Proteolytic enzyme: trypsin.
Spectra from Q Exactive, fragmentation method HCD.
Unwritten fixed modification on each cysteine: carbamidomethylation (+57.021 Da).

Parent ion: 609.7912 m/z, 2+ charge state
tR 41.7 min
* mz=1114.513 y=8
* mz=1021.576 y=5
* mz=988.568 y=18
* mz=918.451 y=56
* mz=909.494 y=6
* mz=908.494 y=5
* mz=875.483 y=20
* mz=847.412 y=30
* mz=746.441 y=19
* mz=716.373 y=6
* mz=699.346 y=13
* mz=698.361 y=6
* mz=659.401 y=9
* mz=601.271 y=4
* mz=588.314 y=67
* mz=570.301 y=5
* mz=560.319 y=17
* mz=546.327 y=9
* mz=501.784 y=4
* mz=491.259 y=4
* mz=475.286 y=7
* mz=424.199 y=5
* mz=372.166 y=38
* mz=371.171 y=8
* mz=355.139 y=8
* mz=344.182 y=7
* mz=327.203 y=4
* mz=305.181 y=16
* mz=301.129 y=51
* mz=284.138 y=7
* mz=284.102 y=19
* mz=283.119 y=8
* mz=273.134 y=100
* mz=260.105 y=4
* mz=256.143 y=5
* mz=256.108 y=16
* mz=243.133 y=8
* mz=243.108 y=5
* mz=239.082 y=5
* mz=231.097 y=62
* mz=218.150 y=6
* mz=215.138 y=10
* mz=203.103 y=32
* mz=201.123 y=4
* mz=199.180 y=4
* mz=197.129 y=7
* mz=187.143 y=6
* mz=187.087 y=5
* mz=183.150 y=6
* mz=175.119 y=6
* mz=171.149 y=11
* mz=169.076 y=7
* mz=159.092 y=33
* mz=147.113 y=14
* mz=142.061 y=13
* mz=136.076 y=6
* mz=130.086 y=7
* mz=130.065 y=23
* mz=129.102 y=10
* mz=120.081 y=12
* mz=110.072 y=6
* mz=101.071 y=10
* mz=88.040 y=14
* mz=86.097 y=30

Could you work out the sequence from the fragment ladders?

Charge 2+ and m/z 609.7912 put the neutral mass of the precursor at 1217.568 Da.

Starting from water plus a proton (19.018), the y series reads from the C-terminus:
y1 147.113: +128.095 = K
y2 218.150: +71.037 = A
y3 305.181: +87.031 = S
y4 491.259: +186.078 = W
y5 588.314: +97.055 = P
y6 716.373: +128.059 = Q
y7 847.412: +131.039 = M
y8 918.451: +71.039 = A
Difference between MH+ and the last y ion: 300.12 = perhaps H + Y, or N + W (order unknown)

b ions read from the N-terminal end; the starting point is a proton (1.007):
b2 301.129: +300.122 = perhaps H + Y, or N + W (order unknown)
b3 372.166: +71.037 = A

These steps get as far as [300.122 Da]AMQPWSAK, leaving the gaps open.

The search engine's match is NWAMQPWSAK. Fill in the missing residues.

300.122: NW, 300.122 by calculation
Its calculated mass is 1217.565 Da, and the precursor gives 1217.568.

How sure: 0.99
Labelled peaks:
Imm-Q: 101.071
y(1)-H2O: 129.102
y(1)-NH3: 130.086
y(1): 147.113
Imm-W: 159.092
y(2)-NH3: 201.123
y(2): 218.150
internal PW-CO: 256.143
internal MQ: 260.105
a(2): 273.134
b(2)-H2O: 283.119
b(2)-NH3: 284.102
internal PW: 284.138
b(2): 301.129
y(3): 305.181
b(3)-NH3: 355.139
internal PWS: 371.171
b(3): 372.166
y(4): 491.259
y(5)-H2O: 570.301
y(5): 588.314
prec-NH3 2+: 601.271
y(6)-H2O: 698.361
y(6)-NH3: 699.346
y(6): 716.373
y(7): 847.412
y(8): 918.451
Another precursor seems to contribute: TEIESLASQLK, charge 2, m/z 609.83; its peaks: b(2) 231.097, b(3) 344.182, y(4) 475.286, y(5) 546.327, y(7) 746.441, y(8) 875.483, y(9) 988.568